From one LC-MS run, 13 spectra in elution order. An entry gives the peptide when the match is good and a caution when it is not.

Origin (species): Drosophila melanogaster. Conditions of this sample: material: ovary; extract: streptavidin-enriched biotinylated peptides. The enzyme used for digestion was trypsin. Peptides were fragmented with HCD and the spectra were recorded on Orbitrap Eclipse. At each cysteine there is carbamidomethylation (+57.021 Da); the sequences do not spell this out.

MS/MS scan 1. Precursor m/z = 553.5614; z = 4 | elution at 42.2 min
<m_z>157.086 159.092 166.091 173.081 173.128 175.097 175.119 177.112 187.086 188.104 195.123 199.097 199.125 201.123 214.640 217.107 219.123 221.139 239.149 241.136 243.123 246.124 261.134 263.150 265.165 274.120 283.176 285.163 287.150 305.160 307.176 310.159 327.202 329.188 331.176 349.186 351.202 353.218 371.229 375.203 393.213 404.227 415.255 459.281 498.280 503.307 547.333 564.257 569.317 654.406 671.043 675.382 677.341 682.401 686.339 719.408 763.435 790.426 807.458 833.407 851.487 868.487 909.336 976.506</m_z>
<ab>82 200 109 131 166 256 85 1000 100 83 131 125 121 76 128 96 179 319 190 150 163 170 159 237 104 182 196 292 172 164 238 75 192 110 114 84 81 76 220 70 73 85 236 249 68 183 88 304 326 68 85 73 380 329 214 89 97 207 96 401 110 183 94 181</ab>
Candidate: VTSIADRLNVEFALIHKER (confidence 0.60)
Peak assignments: 175.119 is y1; 569.317 is y4; 285.163 is y4(2+); 682.401 is y5; 671.043 is y17(3+); 201.123 is b2; 173.128 is a2

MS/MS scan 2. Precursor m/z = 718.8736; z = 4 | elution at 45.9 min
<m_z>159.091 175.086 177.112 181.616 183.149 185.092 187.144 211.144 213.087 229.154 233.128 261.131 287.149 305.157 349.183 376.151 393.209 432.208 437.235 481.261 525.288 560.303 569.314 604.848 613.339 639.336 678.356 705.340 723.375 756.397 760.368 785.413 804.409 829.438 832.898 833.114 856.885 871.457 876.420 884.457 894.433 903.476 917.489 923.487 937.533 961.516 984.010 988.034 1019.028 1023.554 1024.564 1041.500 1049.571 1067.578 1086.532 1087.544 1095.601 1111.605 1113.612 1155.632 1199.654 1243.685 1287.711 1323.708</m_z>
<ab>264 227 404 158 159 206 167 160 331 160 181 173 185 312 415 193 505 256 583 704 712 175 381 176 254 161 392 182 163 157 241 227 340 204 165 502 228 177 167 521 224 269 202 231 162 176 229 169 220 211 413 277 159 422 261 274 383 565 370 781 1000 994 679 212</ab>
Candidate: YPDPLIHANDSVQVDIASGKITDYIK (confidence 0.90)
Error: -0.1 ppm
Intensity explained: 18%
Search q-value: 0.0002
Taxon: Drosophila melanogaster
Peak assignments: 639.336 is y5; 937.533 is y8; 1024.564 is y9; 1095.601 is y10; 604.848 is y11(2+); 1323.708 is y12; 1019.028 is y19(2+); 1087.544 is y20(2+); 833.114 is y23(3+); 871.457 is y24(3+); 376.151 is b3; 832.898 is b15(2+); 261.131 is y4-17(2+); 917.489 is y17-18(2+); 233.128 is a2

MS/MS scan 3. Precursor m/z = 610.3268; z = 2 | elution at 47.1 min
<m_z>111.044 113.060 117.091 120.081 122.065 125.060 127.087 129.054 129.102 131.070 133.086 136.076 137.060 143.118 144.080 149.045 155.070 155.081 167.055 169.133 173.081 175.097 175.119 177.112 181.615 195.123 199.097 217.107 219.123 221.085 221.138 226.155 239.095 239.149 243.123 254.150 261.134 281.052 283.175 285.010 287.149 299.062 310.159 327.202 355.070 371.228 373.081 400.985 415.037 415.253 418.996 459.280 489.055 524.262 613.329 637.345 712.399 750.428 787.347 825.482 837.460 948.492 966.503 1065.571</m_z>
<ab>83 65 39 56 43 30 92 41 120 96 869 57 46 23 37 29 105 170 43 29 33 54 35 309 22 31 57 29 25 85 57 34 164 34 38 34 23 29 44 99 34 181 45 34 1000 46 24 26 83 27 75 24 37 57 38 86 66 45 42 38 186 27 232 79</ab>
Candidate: GPVESLIYWR (confidence 0.99)
Error: -0.5 ppm
Intensity explained: 19%
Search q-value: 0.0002
Taxon: Drosophila melanogaster
Peak assignments: 175.119 is y1; 524.262 is y3; 637.345 is y4; 750.428 is y5; 837.460 is y6; 966.503 is y7; 1065.571 is y8; 155.081 is b2; 254.150 is b3; 948.492 is y7-18; 127.087 is a2; 226.155 is a3; 136.076 is imm. Y

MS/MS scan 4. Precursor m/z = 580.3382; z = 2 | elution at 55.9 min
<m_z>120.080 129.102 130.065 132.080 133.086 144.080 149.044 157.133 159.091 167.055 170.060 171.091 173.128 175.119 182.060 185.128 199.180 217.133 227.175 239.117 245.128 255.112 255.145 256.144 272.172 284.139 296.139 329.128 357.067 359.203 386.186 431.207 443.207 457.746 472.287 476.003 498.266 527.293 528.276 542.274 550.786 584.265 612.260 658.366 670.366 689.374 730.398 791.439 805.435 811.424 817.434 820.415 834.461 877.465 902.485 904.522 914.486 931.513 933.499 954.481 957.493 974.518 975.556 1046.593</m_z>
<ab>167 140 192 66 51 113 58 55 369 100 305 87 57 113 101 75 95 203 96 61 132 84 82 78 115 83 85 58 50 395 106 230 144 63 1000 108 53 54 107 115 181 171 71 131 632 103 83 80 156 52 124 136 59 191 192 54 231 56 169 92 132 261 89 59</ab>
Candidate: LLLMLQCIR (confidence 0.90)
Error: +0.1 ppm
Intensity explained: 10%
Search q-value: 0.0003
Taxon: Drosophila melanogaster
Peak assignments: 175.119 is y1; 689.374 is y5; 820.415 is y6; 933.499 is y7; 227.175 is b2; 431.207 is y3-17; 199.180 is a2

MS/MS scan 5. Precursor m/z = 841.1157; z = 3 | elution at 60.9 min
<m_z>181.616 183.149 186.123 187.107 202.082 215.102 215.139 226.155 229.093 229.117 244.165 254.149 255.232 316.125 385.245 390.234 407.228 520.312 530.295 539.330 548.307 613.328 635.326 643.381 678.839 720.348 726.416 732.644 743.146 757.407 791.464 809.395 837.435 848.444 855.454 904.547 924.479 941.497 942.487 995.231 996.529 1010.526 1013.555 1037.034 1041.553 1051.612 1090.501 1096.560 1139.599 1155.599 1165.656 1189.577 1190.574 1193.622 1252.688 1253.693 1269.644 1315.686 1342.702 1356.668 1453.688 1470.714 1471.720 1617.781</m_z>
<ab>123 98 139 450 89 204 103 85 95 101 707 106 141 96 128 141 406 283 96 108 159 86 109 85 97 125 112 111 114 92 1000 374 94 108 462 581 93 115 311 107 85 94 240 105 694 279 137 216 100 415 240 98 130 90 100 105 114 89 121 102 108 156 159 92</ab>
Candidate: DVEIRLESVNNSNFIGTILYPK (confidence 0.99)
Error: +1.1 ppm
Intensity explained: 73%
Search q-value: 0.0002
Taxon: Drosophila melanogaster
Peak assignments: 244.165 is y2; 407.228 is y3; 520.312 is y4; 791.464 is y7; 904.547 is y8; 1051.612 is y9; 1165.656 is y10; 1252.688 is y11; 215.102 is b2; 613.328 is b5; 726.416 is b6; 855.454 is b7; 942.487 is b8; 1041.553 is b9; 1155.599 is b10; 1269.644 is b11; 635.326 is b11(2+); 1356.668 is b12; 678.839 is b12(2+); 1470.714 is b13; 1617.781 is b14; 809.395 is b14(2+); 226.155 is y2-18; 924.479 is b8-18; 1453.688 is b13-17; 187.107 is a2; 1013.555 is a9; 202.082 is int NS; 215.139 is int TI; 229.093 is int NN; 229.117 is int VE; 316.125 is int NNS; 385.245 is int IGTI; 1253.693 is y11 13C; 1471.720 is b13 13C

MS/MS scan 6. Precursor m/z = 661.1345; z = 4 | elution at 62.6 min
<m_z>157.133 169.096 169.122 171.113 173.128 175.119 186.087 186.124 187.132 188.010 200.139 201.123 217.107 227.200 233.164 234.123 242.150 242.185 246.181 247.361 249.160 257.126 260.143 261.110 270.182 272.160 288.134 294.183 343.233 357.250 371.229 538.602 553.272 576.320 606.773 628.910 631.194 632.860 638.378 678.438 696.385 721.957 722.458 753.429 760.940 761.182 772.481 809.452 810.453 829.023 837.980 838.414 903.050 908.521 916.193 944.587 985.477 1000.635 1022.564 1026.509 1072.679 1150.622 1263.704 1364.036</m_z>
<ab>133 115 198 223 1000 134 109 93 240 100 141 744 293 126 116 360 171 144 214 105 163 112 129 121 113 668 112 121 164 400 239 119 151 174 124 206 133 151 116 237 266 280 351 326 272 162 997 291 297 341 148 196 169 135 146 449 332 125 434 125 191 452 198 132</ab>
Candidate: MKLSTYNFLTSVAIKGVKVGFPLK (confidence 0.90)
Error: +0.5 ppm
Intensity explained: 29%
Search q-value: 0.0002
Taxon: Drosophila melanogaster
Peak assignments: 357.250 is y3; 944.587 is y9; 1072.679 is y10; 628.910 is y12(2+); 678.438 is y13(2+); 721.957 is y14(2+); 772.481 is y15(2+); 829.023 is y16(2+); 260.143 is b2; 838.414 is b7; 985.477 is b8; 242.185 is y2-18; 371.229 is int SVAI; 722.458 is y14(2+) 13C

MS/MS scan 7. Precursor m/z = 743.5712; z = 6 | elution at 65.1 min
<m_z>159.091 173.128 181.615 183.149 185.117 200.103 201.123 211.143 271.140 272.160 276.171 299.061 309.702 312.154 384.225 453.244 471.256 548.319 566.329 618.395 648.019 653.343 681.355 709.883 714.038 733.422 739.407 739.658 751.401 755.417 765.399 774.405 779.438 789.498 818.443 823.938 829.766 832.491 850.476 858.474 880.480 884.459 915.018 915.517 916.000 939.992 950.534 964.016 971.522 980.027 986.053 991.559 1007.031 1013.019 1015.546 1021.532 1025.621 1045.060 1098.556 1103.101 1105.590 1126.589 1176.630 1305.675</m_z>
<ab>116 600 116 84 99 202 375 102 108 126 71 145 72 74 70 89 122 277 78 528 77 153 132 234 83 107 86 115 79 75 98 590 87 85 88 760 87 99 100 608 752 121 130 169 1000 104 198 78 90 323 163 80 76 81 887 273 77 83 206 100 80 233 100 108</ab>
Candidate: YGWEQGRPLLAKPYGPLDPLYAAALPPRSFVAEVDPVFKK (confidence 0.90)
Error: +1.2 ppm
Intensity explained: 34%
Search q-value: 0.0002
Taxon: Drosophila melanogaster
Peak assignments: 618.395 is y5; 309.702 is y5(2+); 733.422 is y6; 832.491 is y7; 566.329 is y10(2+); 858.474 is y15(2+); 915.018 is y16(2+); 950.534 is y17(2+); 986.053 is y18(2+); 1103.101 is y20(2+); 964.016 is b17(2+); 1021.532 is b18(2+); 681.355 is b18(3+); 1126.589 is b20(2+); 751.401 is b20(3+); 1015.546 is y9-17; 1013.019 is b18-17(2+); 1305.675 is b24-18(2+); 312.154 is int VDP; 159.091 is imm. W; 915.517 is y16(2+) 13C

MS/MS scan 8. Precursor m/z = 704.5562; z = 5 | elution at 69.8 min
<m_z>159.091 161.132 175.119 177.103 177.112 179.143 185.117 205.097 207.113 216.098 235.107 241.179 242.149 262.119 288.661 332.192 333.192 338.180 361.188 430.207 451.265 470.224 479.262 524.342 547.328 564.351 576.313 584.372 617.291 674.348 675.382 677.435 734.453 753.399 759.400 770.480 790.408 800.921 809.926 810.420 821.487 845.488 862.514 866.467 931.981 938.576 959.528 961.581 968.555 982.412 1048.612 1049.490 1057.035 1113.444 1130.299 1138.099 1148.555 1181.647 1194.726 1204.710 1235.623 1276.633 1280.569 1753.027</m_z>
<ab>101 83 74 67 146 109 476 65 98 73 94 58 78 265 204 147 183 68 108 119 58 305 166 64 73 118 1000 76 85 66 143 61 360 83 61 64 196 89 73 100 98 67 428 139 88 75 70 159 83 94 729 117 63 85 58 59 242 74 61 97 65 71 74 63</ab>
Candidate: FSLDVSRDEVKALSALMTFKCACVDVPFGGAK (confidence 0.99)
Error: +1.1 ppm
Intensity explained: 38%
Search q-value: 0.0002
Taxon: Drosophila melanogaster
Peak assignments: 332.192 is y4; 479.262 is y5; 576.313 is y6; 288.661 is y6(2+); 675.382 is y7; 790.408 is y8; 1280.569 is y12; 470.224 is y13(3+); 235.107 is b2; 1049.490 is b9; 1148.555 is b10; 674.348 is b12(2+); 809.926 is b15(2+); 866.467 is b16(2+); 931.981 is b17(2+); 1235.623 is b22(2+); 800.921 is b15-18(2+); 207.113 is a2; 430.207 is int PFGGA
Looks chimeric with: GFGVSVQGIIIYR, charge 2, m/z 704.90; its peaks: 175.119 is y1; 205.097 is b2; 262.119 is b3; 338.180 is y2; 361.188 is b4; 451.265 is y3; 564.351 is y4; 677.435 is y5; 734.453 is y6; 862.514 is y7; 961.581 is y8; 1048.612 is y9; 1204.710 is y11

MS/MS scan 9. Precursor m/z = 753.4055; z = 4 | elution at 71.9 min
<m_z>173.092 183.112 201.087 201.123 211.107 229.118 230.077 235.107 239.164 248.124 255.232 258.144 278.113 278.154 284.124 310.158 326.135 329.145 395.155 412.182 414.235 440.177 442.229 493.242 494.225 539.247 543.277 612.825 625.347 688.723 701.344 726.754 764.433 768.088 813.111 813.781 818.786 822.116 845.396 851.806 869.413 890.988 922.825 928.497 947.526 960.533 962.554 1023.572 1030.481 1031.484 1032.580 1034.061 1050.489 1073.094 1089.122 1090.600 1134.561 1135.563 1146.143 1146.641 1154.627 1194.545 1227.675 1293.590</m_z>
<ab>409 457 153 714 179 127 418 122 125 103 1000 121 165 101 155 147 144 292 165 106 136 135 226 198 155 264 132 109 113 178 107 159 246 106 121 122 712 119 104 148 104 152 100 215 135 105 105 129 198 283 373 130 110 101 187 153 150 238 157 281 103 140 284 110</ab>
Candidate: EVDNVYNLGLILFRDQVVRYSEIQK (confidence 0.90)
Error: +0.2 ppm
Intensity explained: 41%
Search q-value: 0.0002
Peak assignments: 625.347 is y10(2+); 890.988 is y14(2+); 947.526 is y15(2+); 1032.580 is y17(2+); 688.723 is y17(3+); 1089.122 is y18(2+); 1146.143 is y19(2+); 764.433 is y19(3+); 1227.675 is y20(2+); 818.786 is y20(3+); 851.806 is y21(3+); 229.118 is b2; 258.144 is y2-17; 1023.572 is y17-18(2+); 211.107 is b2-18; 326.135 is b3-18; 440.177 is b4-18; 539.247 is b5-18; 201.123 is a2; 329.145 is int VDN; 442.229 is int DQVV; 1146.641 is y19(2+) 13C

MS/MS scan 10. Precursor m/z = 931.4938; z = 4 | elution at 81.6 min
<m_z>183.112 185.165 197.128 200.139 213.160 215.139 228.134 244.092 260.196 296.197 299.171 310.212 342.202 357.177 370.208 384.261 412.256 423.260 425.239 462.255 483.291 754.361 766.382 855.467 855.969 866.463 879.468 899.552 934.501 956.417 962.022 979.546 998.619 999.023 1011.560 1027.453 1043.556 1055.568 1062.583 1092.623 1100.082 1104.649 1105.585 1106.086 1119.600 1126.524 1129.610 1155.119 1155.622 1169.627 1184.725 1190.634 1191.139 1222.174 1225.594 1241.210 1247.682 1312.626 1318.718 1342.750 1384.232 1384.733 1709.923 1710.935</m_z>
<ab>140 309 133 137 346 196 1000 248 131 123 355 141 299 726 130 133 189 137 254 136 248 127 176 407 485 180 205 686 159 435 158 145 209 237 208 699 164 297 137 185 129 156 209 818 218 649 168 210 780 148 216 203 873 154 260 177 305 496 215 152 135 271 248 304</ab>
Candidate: INELTTANVSLVSIKSKLEQELSVVASDYEEVSK (confidence 0.90)
Error: -1.4 ppm
Intensity explained: 28%
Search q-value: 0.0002
Taxon: Drosophila melanogaster
Peak assignments: 462.255 is y4; 754.361 is y6; 956.417 is y8; 1027.453 is y9; 1126.524 is y10; 1225.594 is y11; 1312.626 is y12; 1384.232 is y25(2+); 228.134 is b2; 357.177 is b3; 200.139 is a2; 1384.733 is y25(2+) 13C

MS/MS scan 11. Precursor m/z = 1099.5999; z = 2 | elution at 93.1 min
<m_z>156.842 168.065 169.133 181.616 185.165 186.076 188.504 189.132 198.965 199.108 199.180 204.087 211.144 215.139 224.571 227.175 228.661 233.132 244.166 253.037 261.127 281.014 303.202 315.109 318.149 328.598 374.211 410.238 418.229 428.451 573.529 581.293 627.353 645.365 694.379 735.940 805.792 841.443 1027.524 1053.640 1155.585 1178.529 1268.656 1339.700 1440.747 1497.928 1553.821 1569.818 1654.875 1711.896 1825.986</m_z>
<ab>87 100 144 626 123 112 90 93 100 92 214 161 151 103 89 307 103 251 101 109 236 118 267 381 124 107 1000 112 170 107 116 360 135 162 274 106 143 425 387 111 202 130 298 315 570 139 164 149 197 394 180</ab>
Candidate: IIM[Oxidation]IGTLTALQWFIYDGVK (confidence 0.99)
Error: -0.2 ppm
Intensity explained: 61%
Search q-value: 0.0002
Taxon: Drosophila melanogaster
Peak assignments: 303.202 is y3; 418.229 is y4; 581.293 is y5; 694.379 is y6; 841.443 is y7; 1027.524 is y8; 1155.585 is y9; 1268.656 is y10; 1339.700 is y11; 1440.747 is y12; 1553.821 is y13; 1654.875 is y14; 1711.896 is y15; 227.175 is b2; 374.211 is b3; 645.365 is b6; 627.353 is b6-18; 199.180 is a2; 215.139 is int TL; 233.132 is int IM[Oxidation]-28; 261.127 is int IM[Oxidation]; 318.149 is int M[Oxidation]IG

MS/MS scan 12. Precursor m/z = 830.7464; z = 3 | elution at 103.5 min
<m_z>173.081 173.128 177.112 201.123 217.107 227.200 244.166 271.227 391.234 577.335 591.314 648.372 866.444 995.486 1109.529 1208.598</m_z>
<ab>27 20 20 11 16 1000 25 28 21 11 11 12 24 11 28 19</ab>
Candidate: SIYNLMSSLSSVVNESMASVFPK (confidence 0.90)
Error: -0.3 ppm
Intensity explained: 15%
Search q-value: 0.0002
Peak assignments: 244.166 is y2; 391.234 is y3; 577.335 is y5; 648.372 is y6; 866.444 is y8; 995.486 is y9; 1109.529 is y10; 1208.598 is y11; 201.123 is b2; 591.314 is b5; 173.128 is a2

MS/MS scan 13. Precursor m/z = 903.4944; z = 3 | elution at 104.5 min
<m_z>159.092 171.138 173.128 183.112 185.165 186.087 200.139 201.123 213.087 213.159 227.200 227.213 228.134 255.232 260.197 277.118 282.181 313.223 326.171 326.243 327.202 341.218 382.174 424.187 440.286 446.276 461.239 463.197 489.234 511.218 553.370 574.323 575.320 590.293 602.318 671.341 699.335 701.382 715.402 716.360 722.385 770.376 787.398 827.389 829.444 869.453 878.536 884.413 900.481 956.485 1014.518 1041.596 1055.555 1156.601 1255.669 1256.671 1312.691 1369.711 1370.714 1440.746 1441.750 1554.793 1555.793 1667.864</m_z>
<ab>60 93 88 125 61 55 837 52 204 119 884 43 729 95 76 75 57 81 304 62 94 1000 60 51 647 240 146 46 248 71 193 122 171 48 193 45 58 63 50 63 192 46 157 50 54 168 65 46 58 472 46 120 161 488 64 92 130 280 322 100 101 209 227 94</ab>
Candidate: NILVIPDLYINAGGVTVSFFEWLK (confidence 0.99)
Error: -0.4 ppm
Intensity explained: 80%
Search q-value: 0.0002
Taxon: Drosophila melanogaster
Peak assignments: 260.197 is y2; 446.276 is y3; 575.320 is y4; 722.385 is y5; 869.453 is y6; 956.485 is y7; 1055.555 is y8; 1156.601 is y9; 1255.669 is y10; 1312.691 is y11; 1369.711 is y12; 1440.746 is y13; 1554.793 is y14; 1667.864 is y15; 228.134 is b2; 341.218 is b3; 440.286 is b4; 553.370 is b5; 878.536 is b8; 1041.596 is b9; 200.139 is a2; 313.223 is a3; 173.128 is int VT-28; 183.112 is int VT-18; 185.165 is int LV-28; 186.087 is int NA; 201.123 is int VT; 213.087 is int PD; 213.159 is int LV; 277.118 is int FE; 326.171 is int IPD; 326.243 is int ILV; 382.174 is int SFF; 424.187 is int FFE; 463.197 is int FEW; 489.234 is int PDLY; 511.218 is int SFFE; 602.318 is int PDLYI; 716.360 is int PDLYIN; 159.092 is imm. W; 1256.671 is y10 13C; 1370.714 is y12 13C; 1441.750 is y13 13C; 1555.793 is y14 13C